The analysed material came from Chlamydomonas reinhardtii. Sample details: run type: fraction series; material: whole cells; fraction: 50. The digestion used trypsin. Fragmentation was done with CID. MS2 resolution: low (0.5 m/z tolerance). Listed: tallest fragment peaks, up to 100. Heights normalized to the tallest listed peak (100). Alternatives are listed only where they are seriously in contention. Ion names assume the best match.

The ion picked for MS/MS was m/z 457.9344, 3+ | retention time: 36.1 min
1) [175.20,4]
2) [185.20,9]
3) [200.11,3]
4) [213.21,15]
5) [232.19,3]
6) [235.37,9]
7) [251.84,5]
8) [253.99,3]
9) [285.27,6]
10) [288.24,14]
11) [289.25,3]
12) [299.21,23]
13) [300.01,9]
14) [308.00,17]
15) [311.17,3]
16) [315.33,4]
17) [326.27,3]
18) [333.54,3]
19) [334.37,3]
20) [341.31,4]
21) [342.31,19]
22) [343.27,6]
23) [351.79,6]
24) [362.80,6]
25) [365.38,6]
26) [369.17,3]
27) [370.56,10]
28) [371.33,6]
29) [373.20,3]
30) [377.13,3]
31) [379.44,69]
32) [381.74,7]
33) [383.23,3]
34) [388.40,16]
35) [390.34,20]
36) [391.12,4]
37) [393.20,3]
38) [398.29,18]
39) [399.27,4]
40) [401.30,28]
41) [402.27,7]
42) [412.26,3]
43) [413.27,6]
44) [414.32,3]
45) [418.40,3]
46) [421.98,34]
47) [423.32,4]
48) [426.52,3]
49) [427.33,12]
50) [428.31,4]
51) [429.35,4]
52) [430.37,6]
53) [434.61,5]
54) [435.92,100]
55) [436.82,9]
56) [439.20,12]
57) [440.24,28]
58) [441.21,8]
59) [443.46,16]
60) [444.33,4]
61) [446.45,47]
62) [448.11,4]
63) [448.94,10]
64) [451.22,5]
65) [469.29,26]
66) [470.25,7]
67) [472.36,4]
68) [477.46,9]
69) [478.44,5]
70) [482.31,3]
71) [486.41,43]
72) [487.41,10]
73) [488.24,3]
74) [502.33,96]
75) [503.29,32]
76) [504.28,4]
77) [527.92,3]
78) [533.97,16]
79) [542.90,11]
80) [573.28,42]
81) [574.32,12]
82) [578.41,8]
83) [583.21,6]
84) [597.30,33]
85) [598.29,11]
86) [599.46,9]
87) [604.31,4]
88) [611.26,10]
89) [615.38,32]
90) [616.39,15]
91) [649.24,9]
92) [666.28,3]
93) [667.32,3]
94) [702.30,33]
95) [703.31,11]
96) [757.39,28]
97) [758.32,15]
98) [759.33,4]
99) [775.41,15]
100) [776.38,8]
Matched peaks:
- b7²⁺, 435.92
- y4, 502.33
- b6²⁺, 379.44
- b8²⁺, 486.41
- b5, 597.30
- y5, 615.38
- y4 M+1, 503.29
- b6, 757.39
- y3, 401.30
- b4, 469.29
- b5²⁺ or y5-H2O²⁺, 299.21
- b3, 398.29
- b9-H2O²⁺, 533.97
- y6²⁺, 388.40
- b6 M+1, 758.32
- y6, 775.41
- y5 M+1, 616.39
- y2, 288.24
- b9²⁺, 542.90
- b5 M+1, 598.29
- b4²⁺, 235.37
- y6 M+1, 776.38
- y3 M+1, 402.27
- b4 M+1, 470.25
- b3 M+1, 399.27
- y1, 175.20
ID: RQIAQC[+57.0215]LTLLR
P(correct): 0.99
Modified residues: carbamidomethylation on C6; Molecular formula: C58H106N20O16S; Monoisotopic mass: 1370.7816 Da; Share of listed intensity explained: 52%; Bonds covered: 8 of 10; Precursor neutral mass: 1370.781 Da; Residues the ladder does not order: R1-I3